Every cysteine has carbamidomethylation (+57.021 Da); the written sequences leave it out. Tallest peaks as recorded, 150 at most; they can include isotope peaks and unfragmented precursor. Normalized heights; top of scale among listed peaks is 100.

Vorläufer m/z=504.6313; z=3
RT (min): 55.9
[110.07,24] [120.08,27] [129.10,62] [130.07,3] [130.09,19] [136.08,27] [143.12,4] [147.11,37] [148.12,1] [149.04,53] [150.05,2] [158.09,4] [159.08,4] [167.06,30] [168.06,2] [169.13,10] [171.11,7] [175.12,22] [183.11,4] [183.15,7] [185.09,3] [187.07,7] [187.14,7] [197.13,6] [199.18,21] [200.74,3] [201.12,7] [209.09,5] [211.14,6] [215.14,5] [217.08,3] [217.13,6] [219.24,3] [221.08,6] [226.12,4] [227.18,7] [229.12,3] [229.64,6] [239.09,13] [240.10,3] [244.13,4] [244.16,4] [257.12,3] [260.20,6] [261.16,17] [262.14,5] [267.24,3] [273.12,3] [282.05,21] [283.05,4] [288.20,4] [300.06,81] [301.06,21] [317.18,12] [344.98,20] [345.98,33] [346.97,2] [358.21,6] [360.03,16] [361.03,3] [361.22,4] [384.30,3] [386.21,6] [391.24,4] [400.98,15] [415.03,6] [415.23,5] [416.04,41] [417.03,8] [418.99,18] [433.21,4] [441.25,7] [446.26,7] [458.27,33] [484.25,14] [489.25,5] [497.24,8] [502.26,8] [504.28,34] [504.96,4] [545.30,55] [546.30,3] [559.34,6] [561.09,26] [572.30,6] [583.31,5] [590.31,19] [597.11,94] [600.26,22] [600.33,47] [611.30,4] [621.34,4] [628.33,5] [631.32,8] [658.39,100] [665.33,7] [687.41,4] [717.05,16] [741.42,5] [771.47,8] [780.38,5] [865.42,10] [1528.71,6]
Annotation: y1-NH3 at 158.09, y1 at 175.12, a2 at 199.18, b2 at 227.18, y4++ at 229.64, int. TGN at 273.12, y3 at 361.22, int. TGNL at 386.21, y4-NH3 at 441.25, y4 at 458.27, y5 at 545.30, b6-NH3 at 611.30, b6 at 628.33, y6 at 658.39, b7 at 741.42, y7 at 771.47
Matches:
  ILETGNLIISPVSR (very strong)
Modifications: none
Formula: C67H118N18O21
Share of listed intensity explained: 20%
Backbone bonds with an ion: 8 of 13
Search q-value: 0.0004

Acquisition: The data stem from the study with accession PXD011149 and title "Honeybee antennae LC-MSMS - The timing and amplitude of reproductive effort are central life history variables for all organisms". Sample from Apis mellifera. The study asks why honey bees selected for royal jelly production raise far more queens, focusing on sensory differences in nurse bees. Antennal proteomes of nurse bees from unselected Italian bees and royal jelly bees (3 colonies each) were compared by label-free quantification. The peptides result from digestion with trypsin. Mass spectrometer: Q Exactive.